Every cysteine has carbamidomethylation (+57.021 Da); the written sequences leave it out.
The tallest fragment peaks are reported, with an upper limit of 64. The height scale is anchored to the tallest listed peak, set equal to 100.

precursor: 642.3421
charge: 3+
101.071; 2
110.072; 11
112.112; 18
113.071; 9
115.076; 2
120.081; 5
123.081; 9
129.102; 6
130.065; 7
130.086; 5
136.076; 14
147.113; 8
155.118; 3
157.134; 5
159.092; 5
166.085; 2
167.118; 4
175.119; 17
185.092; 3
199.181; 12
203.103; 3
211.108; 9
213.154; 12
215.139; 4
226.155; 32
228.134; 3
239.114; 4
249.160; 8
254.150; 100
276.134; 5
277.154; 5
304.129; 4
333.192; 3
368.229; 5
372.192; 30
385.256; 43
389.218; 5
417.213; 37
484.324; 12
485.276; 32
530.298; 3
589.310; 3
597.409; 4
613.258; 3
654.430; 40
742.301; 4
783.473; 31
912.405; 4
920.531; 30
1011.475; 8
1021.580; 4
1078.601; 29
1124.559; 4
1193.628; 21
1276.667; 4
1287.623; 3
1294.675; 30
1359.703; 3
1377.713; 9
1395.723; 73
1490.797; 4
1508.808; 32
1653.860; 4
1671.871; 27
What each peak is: 175.12 [y1 +R], 385.26 [y3 +PL], 484.32 [y4 +V], 597.41 [y5 +L], 654.43 [y6 +G], 783.47 [y7 +E], 920.53 [y8 +H], 1021.58 [y9 +T], 1078.60 [y10 +G], 1193.63 [y11 +D], 1294.68 [y12 +T], 1395.72 [y13 +T], 1508.81 [y14 +L], 1671.87 [y15 +Y], 254.15 [b2 +(+26)-LN], 417.21 [b3 +Y], 530.30 [b4 +L], 368.23 [y3-NH3], 1276.67 [y12-H2O], 1377.71 [y13-H2O], 1490.80 [y14-H2O], 1653.86 [y15-H2O], 112.11 [a1], 226.16 [a2], 389.22 [a3], 185.09 [int TT-H2O], 203.10 [int TT], 215.14 [int LT], 239.11 [int TH], 249.16 [int YL-CO], 277.15 [int YL], 110.07 [imm H], 136.08 [imm Y]
Likeliest peptide: (+26)-LNYLTTDGTHEGLVPLR
Reliability: 0.85
Monoisotopic mass: 1924.0054 Da
Backbone bonds with an ion: 14 of 16
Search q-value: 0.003
Residues the ladder does not order: L1-N2, P15-L16

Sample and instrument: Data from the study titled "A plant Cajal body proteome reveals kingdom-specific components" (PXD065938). organism=Nicotiana benthamiana. Sample details: material: leaf; extract: streptavidin-enriched biotinylated proteins; treatment: biotin labelling; method: Q Exactive HF, top7; pooled peak list. The digestion used trypsin. Peaks come from MaxQuant's processed lists, in which most multiply charged fragments are given as 1+.